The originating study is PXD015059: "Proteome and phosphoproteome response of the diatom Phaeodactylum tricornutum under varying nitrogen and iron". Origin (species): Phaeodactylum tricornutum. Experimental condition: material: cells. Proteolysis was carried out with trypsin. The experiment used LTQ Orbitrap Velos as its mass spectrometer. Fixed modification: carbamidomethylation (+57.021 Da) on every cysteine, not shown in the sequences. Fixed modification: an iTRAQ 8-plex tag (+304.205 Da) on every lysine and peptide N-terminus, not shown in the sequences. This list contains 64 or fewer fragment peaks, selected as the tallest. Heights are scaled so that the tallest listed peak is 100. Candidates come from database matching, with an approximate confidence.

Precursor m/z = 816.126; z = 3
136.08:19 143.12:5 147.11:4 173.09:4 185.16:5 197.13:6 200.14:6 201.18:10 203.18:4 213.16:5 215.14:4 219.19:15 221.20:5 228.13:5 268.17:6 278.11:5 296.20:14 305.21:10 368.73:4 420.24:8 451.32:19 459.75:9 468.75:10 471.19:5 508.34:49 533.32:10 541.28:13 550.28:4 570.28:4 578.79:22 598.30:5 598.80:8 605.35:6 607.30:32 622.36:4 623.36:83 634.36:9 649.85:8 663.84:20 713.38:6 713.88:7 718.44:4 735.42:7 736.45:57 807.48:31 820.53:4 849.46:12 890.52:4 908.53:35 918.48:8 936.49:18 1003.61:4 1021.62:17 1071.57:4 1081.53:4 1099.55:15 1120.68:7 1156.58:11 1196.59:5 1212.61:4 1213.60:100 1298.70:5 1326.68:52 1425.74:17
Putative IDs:
1) DLTTNSYGGIVLTALN(deam)GK - 99%
Calculated monoisotopic mass: 2445.3576 Da
Share of listed intensity explained: 72%
Bonds covered: 17 of 17
Source protein: Uncharacterized protein (PTTT1_LOCUS41998, A0A8J9SC95)
Species: Phaeodactylum tricornutum
Measured neutral mass: 2445.356 Da
Peak labels: 451.32 [y1] | 508.34 [y2] | 623.36 [y3] | 736.45 [y4] | 368.73 [y4^2] | 807.48 [y5] | 908.53 [y6] | 1021.62 [y7] | 1120.68 [y8] | 420.24 [b1] | 533.32 [b2] | 634.36 [b3] | 735.42 [b4] | 849.46 [b5] | 936.49 [b6] | 1099.55 [b7] | 1156.58 [b8] | 1213.60 [b9] | 1326.68 [b10] | 1425.74 [b11] | 605.35 [y3-18] | 718.44 [y4-18] | 890.52 [y6-18] | 1003.61 [y7-18] | 918.48 [b6-18] | 173.09 [int. TA] | 185.16 [int. IV-28] | 197.13 [int. LT-18] | 213.16 [int. IV] | 215.14 [int. LT] | 228.13 [int. GGI] | 278.11 [int. YGG] | 136.08 [imm(Y)] | 305.21 [whole tag]